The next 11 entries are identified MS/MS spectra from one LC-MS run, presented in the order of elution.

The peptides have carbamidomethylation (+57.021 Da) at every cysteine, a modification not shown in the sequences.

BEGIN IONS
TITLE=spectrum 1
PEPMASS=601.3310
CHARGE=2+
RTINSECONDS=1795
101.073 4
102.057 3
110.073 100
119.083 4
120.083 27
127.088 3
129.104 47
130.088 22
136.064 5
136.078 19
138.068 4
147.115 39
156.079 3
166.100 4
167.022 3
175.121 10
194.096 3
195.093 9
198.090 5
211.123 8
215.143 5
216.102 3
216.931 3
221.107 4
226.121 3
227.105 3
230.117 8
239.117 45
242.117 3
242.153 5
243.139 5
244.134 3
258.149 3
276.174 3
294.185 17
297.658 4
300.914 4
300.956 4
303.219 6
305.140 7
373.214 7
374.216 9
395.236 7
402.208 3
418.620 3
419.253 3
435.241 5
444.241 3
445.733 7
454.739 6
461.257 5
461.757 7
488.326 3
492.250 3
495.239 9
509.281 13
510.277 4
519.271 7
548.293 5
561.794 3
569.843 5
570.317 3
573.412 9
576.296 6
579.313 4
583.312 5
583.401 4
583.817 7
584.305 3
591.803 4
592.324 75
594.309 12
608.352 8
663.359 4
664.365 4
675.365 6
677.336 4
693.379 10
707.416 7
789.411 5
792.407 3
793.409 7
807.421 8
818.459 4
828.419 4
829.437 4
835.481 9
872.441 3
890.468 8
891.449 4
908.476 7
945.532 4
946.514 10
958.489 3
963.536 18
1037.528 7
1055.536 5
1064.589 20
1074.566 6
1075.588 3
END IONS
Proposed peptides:
#1 HTQQVVNTFK | confident, 99%
Peak annotations: 101.073 is Q immonium; 110.073 is H immonium; 120.083 is F immonium; 129.104 is y(1)-H2O; 130.088 is y(1)-NH3; 147.115 is y(1); 198.090 is int. NT-H2O; 211.123 is a(2); 216.102 is int. NT; 221.107 is b(2)-H2O; 230.117 is int. TQ; 239.117 is b(2); 276.174 is y(2)-H2O; 294.185 is y(2); 297.658 is b(5)++; 395.236 is y(3); 445.733 is b(8)-H2O++; 454.739 is b(8)++; 492.250 is y(4)-NH3; 495.239 is b(4); 509.281 is y(4); 519.271 is b(9)-H2O++; 576.296 is b(5)-H2O; 592.324 is parent-H2O++; 594.309 is b(5); 608.352 is y(5); 675.365 is b(6)-H2O; 693.379 is b(6); 707.416 is y(6); 789.411 is b(7)-H2O; 807.421 is b(7); 818.459 is y(7)-NH3; 835.481 is y(7); 890.468 is b(8)-H2O; 891.449 is b(8)-NH3; 908.476 is b(8); 945.532 is y(8)-H2O; 946.514 is y(8)-NH3; 963.536 is y(8); 1037.528 is b(9)-H2O; 1055.536 is b(9); 1064.589 is y(9)

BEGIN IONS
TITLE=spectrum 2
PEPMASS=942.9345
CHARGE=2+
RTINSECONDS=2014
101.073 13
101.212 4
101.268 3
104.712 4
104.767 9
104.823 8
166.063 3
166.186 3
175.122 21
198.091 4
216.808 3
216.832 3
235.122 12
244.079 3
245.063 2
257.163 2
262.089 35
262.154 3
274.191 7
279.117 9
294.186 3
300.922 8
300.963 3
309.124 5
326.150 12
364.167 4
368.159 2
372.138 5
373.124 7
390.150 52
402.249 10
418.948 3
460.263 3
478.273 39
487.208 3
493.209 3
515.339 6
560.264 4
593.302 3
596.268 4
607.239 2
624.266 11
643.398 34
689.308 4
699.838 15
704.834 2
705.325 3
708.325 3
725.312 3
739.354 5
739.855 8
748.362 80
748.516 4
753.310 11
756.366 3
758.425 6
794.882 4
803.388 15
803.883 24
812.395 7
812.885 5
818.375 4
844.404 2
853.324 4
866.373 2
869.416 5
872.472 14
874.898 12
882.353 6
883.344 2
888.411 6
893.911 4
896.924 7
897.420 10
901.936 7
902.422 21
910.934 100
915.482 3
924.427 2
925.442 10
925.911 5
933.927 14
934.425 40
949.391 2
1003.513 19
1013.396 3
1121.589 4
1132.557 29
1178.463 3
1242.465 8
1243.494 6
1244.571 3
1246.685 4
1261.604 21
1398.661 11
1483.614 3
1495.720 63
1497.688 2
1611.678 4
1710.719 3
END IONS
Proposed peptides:
#1 M[Oxidation]NQPHEEMNDQLQVR | confident, 99%
Peak annotations: 101.073 is Q immonium; 175.122 is y(1); 198.091 is b(2)-CH4SO; 235.122 is int. PH; 244.079 is b(2)-H2O; 245.063 is b(2)-NH3; 257.163 is y(2)-NH3; 262.089 is b(2); 274.191 is y(2); 326.150 is b(3)-CH4SO; 364.167 is int. PHE; 372.138 is b(3)-H2O; 373.124 is b(3)-NH3; 390.150 is b(3); 402.249 is y(3); 487.208 is b(4); 493.209 is int. PHEE; 515.339 is y(4); 560.264 is b(5)-CH4SO; 596.268 is a(5); 607.239 is b(5)-NH3; 624.266 is b(5); 643.398 is y(5); 689.308 is b(6)-CH4SO; 699.838 is y(11)++; 725.312 is a(6); 739.354 is y(12)-H2O++; 739.855 is y(12)-NH3++; 748.362 is y(12)++; 753.310 is b(6); 758.425 is y(6); 803.388 is y(13)-H2O++; 803.883 is y(13)-NH3++; 812.395 is y(13)++; 869.416 is y(14)++; 872.472 is y(7); 882.353 is b(7); 910.934 is parent-CH4SO++; 933.927 is parent-H2O++; 934.425 is parent-NH3++; 949.391 is b(8)-CH4SO; 1003.513 is y(8); 1013.396 is b(8); 1132.557 is y(9); 1178.463 is b(10)-CH4SO; 1242.465 is b(10); 1244.571 is y(10)-NH3; 1261.604 is y(10); 1398.661 is y(11); 1483.614 is b(12); 1495.720 is y(12); 1611.678 is b(13)

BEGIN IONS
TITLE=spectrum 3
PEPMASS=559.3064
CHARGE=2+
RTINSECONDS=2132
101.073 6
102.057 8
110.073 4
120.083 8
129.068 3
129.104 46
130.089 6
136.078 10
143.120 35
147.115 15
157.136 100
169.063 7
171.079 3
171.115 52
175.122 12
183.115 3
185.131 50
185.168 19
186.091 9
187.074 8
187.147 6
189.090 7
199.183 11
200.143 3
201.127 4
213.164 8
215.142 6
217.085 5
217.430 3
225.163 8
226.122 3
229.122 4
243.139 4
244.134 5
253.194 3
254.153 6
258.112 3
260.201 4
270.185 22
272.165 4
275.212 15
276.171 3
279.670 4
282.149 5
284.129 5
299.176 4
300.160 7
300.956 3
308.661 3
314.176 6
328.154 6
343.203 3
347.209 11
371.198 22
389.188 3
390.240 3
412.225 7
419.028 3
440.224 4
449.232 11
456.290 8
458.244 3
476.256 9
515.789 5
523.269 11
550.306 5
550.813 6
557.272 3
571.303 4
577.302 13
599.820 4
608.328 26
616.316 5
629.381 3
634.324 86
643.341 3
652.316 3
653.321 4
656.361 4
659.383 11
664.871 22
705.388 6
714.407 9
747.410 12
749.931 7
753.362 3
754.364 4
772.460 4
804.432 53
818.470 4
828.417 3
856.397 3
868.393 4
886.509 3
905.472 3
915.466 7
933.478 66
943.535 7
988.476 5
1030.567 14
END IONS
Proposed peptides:
#1 AIEGIGTEATR | confident, 99%
Peak annotations: 102.057 is E immonium; 143.120 is int. GI-CO; 157.136 is a(2); 169.063 is int. EG-H2O; 171.115 is int. GI; 175.122 is y(1); 185.131 is b(2); 187.074 is int. EG; 215.142 is int. IE-CO; 243.139 is int. IE; 254.153 is int. IGT-H2O; 272.165 is int. IGT; 276.171 is y(2); 282.149 is int. IEG-H2O; 300.160 is int. IEG; 308.661 is y(6)-H2O++; 314.176 is b(3); 343.203 is a(4); 347.209 is y(3); 371.198 is b(4); 458.244 is y(4)-H2O; 476.256 is y(4); 577.302 is y(5); 616.316 is y(6)-H2O; 634.324 is y(6); 747.410 is y(7); 804.432 is y(8); 915.466 is y(9)-H2O; 933.478 is y(9)

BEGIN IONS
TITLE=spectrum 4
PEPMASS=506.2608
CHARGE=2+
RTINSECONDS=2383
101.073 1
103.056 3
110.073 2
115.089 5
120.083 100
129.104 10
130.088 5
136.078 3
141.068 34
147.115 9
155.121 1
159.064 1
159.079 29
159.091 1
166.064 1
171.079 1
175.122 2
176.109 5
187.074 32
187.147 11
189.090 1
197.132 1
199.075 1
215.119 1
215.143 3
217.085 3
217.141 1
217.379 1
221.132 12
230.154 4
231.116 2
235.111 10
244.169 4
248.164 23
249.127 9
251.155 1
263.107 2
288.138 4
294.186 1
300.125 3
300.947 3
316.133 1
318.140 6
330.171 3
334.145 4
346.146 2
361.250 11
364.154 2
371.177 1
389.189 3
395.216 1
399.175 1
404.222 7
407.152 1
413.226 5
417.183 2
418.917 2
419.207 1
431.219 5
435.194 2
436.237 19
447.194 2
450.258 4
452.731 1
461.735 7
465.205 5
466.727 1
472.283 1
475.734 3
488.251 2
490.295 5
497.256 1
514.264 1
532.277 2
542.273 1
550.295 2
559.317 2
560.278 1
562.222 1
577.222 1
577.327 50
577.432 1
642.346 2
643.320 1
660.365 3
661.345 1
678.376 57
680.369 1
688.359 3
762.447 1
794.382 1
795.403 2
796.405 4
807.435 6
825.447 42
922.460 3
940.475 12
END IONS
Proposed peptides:
#1 ADFTSEITK | confident, 99%
Peak annotations: 120.083 is F immonium; 129.104 is y(1)-H2O; 130.088 is y(1)-NH3; 147.115 is y(1); 159.079 is a(2); 171.079 is int. TS-H2O; 187.074 is b(2); 187.147 is int. IT-CO; 189.090 is int. TS; 197.132 is int. IT-H2O; 199.075 is int. SE-H2O; 215.143 is int. IT; 217.085 is int. SE; 221.132 is int. FT-CO; 230.154 is y(2)-H2O; 231.116 is int. FT-H2O; 235.111 is int. DF-CO; 248.164 is y(2); 249.127 is int. FT; 263.107 is int. DF; 316.133 is b(3)-H2O; 330.171 is int. SEI; 334.145 is b(3); 346.146 is int. DFT-H2O; 361.250 is y(3); 364.154 is int. DFT; 404.222 is y(7)-H2O++; 413.226 is y(7)++; 417.183 is b(4)-H2O; 431.219 is int. TSEI; 435.194 is b(4); 461.735 is y(8)-H2O++; 465.205 is int. FTSE; 472.283 is y(4)-H2O; 490.295 is y(4); 497.256 is parent-H2O++; 559.317 is y(5)-H2O; 577.327 is y(5); 660.365 is y(6)-H2O; 661.345 is y(6)-NH3; 678.376 is y(6); 807.435 is y(7)-H2O; 825.447 is y(7); 922.460 is y(8)-H2O; 940.475 is y(8)

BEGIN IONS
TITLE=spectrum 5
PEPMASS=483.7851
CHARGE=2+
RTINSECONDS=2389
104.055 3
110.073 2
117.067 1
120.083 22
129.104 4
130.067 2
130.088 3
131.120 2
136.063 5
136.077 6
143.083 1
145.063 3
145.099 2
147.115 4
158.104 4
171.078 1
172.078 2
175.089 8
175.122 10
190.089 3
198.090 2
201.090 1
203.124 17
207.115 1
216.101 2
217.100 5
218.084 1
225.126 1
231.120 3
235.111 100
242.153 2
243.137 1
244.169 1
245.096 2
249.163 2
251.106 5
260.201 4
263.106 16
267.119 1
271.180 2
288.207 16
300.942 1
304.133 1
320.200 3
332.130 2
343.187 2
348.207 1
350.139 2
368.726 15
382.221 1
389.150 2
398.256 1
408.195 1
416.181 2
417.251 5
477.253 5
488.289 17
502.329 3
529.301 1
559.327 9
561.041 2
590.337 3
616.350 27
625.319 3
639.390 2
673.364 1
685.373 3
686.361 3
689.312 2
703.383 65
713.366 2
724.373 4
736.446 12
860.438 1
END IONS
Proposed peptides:
#1 MVPHIEIK | fairly confident, 90%
Peak annotations: 104.055 is M immonium; 110.073 is H immonium; 129.104 is y(1)-H2O; 130.088 is y(1)-NH3; 147.115 is y(1); 203.124 is a(2); 231.120 is b(2); 260.201 is y(2); 320.200 is y(5)++; 368.726 is y(6)++; 502.329 is y(4); 639.390 is y(5); 736.446 is y(6)
Apparently also in the isolation window: DFSGAAELR/2 at m/z 483.24, with 175.122 is y(1); 263.106 is b(2); 288.207 is y(2); 350.139 is b(3); 417.251 is y(3); 488.289 is y(4); 559.327 is y(5); 616.350 is y(6); 703.383 is y(7)

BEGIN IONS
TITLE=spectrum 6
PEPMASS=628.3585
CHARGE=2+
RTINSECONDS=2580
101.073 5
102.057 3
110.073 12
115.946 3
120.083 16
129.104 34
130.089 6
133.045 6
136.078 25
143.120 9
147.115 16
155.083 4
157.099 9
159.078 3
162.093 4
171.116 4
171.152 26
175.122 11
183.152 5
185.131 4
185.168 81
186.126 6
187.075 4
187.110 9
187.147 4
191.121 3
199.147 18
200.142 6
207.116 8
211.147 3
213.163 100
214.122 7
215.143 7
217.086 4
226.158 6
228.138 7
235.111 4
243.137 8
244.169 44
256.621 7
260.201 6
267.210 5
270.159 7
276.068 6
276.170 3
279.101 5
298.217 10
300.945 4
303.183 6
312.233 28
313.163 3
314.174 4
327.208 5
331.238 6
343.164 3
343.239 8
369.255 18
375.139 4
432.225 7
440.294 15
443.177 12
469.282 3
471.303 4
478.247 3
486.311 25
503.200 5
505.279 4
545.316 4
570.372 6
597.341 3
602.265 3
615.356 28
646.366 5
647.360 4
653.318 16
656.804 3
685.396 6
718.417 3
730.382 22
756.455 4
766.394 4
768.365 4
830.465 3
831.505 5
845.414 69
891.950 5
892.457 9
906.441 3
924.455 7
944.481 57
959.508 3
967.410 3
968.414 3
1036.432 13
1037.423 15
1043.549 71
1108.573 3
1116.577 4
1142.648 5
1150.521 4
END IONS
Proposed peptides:
#1 IVVVDDEPITR | confident, 99%
Peak annotations: 102.057 is E immonium; 171.152 is int. VV-CO; 175.122 is y(1); 183.152 is int. PI-CO; 185.168 is a(2); 187.147 is int. IT-CO; 199.147 is int. VV; 211.147 is int. PI; 213.163 is b(2); 215.143 is int. IT; 276.170 is y(2); 298.217 is int. VVV; 312.233 is b(3); 314.174 is int. VVD; 469.282 is y(4)-NH3; 486.311 is y(4); 597.341 is y(5)-H2O; 615.356 is y(5); 730.382 is y(6); 845.414 is y(7); 944.481 is y(8); 1043.549 is y(9)
Apparently also in the isolation window: VGLEEHTTGICDVQVPK/3 at m/z 627.99, with 147.115 is y(1); 157.099 is b(2); 244.169 is y(2); 343.239 is y(3); 471.303 is y(4); 570.372 is y(5); 685.396 is y(6); 924.455 is b(9)

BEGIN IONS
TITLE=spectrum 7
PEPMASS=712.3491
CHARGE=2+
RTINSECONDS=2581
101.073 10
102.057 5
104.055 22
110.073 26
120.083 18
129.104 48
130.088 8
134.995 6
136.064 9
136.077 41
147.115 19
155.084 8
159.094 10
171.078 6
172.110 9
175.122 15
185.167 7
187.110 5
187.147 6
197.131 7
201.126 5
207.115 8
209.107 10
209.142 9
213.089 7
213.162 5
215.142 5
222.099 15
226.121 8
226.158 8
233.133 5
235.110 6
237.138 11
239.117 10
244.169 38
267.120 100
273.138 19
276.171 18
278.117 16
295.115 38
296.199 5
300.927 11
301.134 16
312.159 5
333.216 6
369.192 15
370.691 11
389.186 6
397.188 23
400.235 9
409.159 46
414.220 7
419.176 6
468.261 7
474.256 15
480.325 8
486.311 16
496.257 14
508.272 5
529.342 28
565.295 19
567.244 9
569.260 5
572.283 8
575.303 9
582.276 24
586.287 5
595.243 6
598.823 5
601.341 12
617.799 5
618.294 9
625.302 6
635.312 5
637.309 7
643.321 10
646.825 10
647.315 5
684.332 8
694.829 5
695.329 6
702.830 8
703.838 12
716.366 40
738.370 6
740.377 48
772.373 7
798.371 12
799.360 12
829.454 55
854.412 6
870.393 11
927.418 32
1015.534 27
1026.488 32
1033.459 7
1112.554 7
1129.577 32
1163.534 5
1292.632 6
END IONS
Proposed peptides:
#1 MYNWLDDNKPK | confident, 99%
Peak annotations: 104.055 is M immonium; 129.104 is y(1)-H2O; 130.088 is y(1)-NH3; 136.077 is Y immonium; 147.115 is y(1); 159.094 is W immonium; 226.158 is y(2)-H2O; 244.169 is y(2); 267.120 is a(2); 295.115 is b(2); 409.159 is b(3); 414.220 is int. NWL; 486.311 is y(4); 508.272 is y(8)++; 565.295 is y(9)++; 567.244 is a(4); 595.243 is b(4); 601.341 is y(5); 646.825 is y(10)++; 703.838 is parent-NH3++; 716.366 is y(6); 829.454 is y(7); 1015.534 is y(8); 1112.554 is y(9)-NH3; 1129.577 is y(9); 1292.632 is y(10)
Apparently also in the isolation window: GNETFKLESPYQPAGDQPR/3 at m/z 712.02, with 175.122 is y(1); 400.235 is y(3); 572.283 is y(5); 643.321 is y(6); 740.377 is y(7)

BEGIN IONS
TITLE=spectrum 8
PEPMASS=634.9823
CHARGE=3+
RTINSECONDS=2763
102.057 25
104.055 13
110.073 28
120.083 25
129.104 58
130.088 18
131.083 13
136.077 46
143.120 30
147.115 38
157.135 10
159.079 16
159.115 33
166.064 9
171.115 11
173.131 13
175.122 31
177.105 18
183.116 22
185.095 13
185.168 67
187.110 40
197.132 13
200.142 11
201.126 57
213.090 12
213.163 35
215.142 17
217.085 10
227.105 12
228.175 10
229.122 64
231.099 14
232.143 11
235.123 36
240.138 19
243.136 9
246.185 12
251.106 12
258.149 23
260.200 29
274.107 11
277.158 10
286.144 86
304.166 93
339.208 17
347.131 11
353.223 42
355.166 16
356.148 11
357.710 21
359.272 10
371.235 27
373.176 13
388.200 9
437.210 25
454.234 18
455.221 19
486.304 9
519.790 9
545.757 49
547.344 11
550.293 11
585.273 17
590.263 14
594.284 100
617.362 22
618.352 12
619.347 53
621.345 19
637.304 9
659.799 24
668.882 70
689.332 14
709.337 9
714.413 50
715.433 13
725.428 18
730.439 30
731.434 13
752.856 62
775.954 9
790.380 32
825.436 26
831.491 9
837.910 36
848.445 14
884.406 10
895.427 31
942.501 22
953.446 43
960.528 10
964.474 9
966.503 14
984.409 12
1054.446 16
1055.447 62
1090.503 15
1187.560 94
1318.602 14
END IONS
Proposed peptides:
#1 IDGISVMPHYTVNGDER | confident, 99%
Peak annotations: 102.057 is E immonium; 104.055 is M immonium; 110.073 is H immonium; 136.077 is Y immonium; 175.122 is y(1); 201.126 is a(2); 229.122 is b(2); 258.149 is a(3); 286.144 is b(3); 304.166 is y(2); 373.176 is int. DGIS; 545.757 is y(9)++; 585.273 is y(10)-H2O++; 590.263 is y(5); 594.284 is y(10)++; 659.799 is y(11)++; 689.332 is y(6); 709.337 is y(12)++; 752.856 is y(13)++; 790.380 is y(7); 837.910 is y(15)++; 895.427 is y(16)++; 953.446 is y(8); 1090.503 is y(9); 1187.560 is y(10); 1318.602 is y(11)

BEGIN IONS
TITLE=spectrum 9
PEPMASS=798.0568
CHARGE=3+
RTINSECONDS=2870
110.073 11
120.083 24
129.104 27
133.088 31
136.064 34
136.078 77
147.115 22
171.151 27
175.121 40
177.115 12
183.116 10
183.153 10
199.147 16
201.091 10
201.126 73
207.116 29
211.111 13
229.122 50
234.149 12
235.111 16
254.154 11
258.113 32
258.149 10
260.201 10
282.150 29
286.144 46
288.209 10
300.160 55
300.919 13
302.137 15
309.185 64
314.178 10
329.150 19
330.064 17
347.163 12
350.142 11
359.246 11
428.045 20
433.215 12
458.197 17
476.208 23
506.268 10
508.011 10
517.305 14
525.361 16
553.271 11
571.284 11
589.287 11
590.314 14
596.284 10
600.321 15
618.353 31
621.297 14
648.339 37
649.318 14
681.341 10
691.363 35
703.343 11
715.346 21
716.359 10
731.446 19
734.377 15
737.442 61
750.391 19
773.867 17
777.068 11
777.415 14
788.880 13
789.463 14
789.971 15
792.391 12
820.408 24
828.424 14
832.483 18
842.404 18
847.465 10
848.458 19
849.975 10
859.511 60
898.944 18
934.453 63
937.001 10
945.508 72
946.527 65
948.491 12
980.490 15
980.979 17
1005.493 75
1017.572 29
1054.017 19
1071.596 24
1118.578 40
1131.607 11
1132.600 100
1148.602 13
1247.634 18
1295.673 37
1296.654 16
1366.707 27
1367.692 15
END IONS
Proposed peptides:
#1 DGLFYLHGQHETM[Oxidation]LLDNTGSK | fairly confident, 90%
Peak annotations: 110.073 is H immonium; 120.083 is F immonium; 129.104 is y(1)-H2O; 136.078 is Y immonium; 147.115 is y(1); 234.149 is y(2); 258.149 is a(3); 286.144 is b(3); 433.215 is b(4); 506.268 is y(5); 596.284 is b(5); 621.297 is y(6); 649.318 is b(11)++; 734.377 is y(7); 773.867 is y(14)++; 828.424 is b(7)-H2O; 842.404 is y(15)++; 847.465 is y(8); 898.944 is y(16)++; 1054.017 is y(18)++
Apparently also in the isolation window: SSTAELANETCAAIR/2 at m/z 797.39, with 175.121 is y(1); 288.209 is y(2); 347.163 is b(4); 359.246 is y(3); 476.208 is b(5); 590.314 is y(5); 691.363 is y(6); 820.408 is y(7); 934.453 is y(8); 1005.493 is y(9); 1118.578 is y(10)

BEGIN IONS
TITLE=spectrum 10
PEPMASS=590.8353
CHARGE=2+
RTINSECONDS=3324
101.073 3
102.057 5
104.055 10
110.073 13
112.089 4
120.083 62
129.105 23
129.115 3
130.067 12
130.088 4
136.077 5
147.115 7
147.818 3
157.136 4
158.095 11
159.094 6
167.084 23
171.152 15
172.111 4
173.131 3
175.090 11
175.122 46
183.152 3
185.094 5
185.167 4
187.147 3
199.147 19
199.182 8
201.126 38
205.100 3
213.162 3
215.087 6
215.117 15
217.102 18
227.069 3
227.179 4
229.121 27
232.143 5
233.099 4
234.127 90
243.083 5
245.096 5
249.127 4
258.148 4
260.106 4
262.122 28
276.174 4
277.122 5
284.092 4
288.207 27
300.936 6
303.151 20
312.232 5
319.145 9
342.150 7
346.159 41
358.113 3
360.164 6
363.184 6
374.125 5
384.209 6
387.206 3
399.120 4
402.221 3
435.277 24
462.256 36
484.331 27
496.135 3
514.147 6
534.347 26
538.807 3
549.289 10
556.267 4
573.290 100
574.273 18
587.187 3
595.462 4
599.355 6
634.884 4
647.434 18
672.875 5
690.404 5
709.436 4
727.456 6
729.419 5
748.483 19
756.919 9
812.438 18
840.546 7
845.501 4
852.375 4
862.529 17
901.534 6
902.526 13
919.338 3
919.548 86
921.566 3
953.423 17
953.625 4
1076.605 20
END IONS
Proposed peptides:
#1 NFGNTLVFIR | confident, 99%
Peak annotations: 112.089 is R-NH3 immonium; 120.083 is F immonium; 129.115 is R immonium; 158.095 is y(1)-NH3; 175.122 is y(1); 234.127 is a(2); 245.096 is b(2)-NH3; 262.122 is b(2); 288.207 is y(2); 319.145 is b(3); 435.277 is y(3); 534.347 is y(4); 647.434 is y(5); 748.483 is y(6); 845.501 is y(7)-NH3; 862.529 is y(7); 901.534 is y(8)-H2O; 902.526 is y(8)-NH3; 919.548 is y(8)
Apparently also in the isolation window: EMDEEWLLKDPIVR/3 at m/z 591.64, with 484.331 is y(4); 727.456 is y(6); 840.546 is y(7); 953.625 is y(8)

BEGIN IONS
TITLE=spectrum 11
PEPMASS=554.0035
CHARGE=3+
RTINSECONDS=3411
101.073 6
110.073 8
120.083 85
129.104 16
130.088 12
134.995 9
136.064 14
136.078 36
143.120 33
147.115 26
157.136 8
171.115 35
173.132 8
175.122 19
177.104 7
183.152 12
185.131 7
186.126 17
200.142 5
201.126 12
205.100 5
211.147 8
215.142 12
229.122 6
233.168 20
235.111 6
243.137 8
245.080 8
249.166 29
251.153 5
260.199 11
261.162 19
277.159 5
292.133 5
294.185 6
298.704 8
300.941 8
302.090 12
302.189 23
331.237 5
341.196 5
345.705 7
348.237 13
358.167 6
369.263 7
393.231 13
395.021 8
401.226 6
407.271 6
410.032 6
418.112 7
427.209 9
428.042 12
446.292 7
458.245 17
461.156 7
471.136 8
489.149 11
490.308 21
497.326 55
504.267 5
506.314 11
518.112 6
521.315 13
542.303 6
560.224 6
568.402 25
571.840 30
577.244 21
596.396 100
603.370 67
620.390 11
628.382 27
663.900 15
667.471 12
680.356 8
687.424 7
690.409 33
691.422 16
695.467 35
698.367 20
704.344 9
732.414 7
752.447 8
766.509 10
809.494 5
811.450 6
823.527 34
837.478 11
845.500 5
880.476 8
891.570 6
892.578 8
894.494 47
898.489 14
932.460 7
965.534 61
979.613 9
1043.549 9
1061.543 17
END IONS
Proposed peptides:
#1 RLVQVVAGFSPLFAR | confident, 99%
Peak annotations: 101.073 is Q immonium; 120.083 is F immonium; 143.120 is int. VA-CO; 171.115 is int. VA; 175.122 is y(1); 177.104 is int. GF-CO; 183.152 is int. PL-CO; 205.100 is int. GF; 211.147 is int. PL; 233.168 is int. LF-CO; 235.111 is int. FS; 249.166 is b(4)++; 261.162 is int. LF; 292.133 is int. GFS; 298.704 is b(5)++; 302.189 is y(5)++; 345.705 is y(6)++; 348.237 is b(6)++; 369.263 is b(3); 393.231 is y(3); 497.326 is b(4); 506.314 is y(4); 568.402 is a(5); 596.396 is b(5); 603.370 is y(5); 667.471 is a(6); 690.409 is y(6); 695.467 is b(6); 752.447 is y(14)++; 766.509 is b(7); 823.527 is b(8); 837.478 is y(7); 894.494 is y(8); 965.534 is y(9)

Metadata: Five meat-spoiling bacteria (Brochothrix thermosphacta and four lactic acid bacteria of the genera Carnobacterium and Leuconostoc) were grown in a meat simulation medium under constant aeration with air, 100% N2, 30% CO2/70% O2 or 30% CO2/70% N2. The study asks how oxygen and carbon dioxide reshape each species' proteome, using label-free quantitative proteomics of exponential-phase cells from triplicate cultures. Sample conditions: material: bacterial cells; medium: meat simulation medium; time: exponential growth phase. Protein cleavage by trypsin. Instrument used: Q Exactive HF-X. Fragmentation used: HCD.